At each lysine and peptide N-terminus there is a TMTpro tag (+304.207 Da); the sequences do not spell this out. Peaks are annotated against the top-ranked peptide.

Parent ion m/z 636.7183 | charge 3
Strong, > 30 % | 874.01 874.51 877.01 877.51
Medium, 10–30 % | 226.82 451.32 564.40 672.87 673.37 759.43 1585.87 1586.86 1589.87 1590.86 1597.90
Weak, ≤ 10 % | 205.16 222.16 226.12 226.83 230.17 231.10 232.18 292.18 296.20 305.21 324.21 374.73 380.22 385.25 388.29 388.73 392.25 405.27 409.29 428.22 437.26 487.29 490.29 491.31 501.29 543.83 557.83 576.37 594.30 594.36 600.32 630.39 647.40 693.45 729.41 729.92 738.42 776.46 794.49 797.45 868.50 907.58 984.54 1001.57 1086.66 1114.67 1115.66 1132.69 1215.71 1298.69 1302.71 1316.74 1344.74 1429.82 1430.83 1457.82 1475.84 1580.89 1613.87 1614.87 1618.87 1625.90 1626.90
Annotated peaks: y1 at 451.32; y2 at 564.40; y3 at 693.45; y4 at 794.49; y5 at 907.58; y7 at 1132.69; b1 at 392.25; b2 at 491.31; b3++ at 324.21; b4 at 776.46; b4++ at 388.73; b5++ at 437.26; b6 at 1001.57; b6++ at 501.29; b7++ at 557.83; b8 at 1215.71; b9 at 1344.74; b9++ at 672.87; b10 at 1457.82; b10++ at 729.41; y7-NH3 at 1115.66; b3-NH3 at 630.39; b4-NH3 at 759.43; b4-NH3++ at 380.22; b6-NH3 at 984.54; a9 at 1316.74; a10 at 1429.82; intact tag at 305.21; b9++ isotope at 673.37; b10++ isotope at 729.92; a10 isotope at 1430.83
Top hit: SVREPQLTELK
Match probability: 0.99
Modifications: only the fixed ones
Chemical formula: C72[13C]14H148N18[15N]4O25
Calculated monoisotopic mass: 1907.1337 Da
Matched intensity: 27%
Backbone bonds with an ion: 10 of 10
Residues the ladder does not order: none

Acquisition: Digestion was done with trypsin. MS used: Orbitrap Fusion Lumos.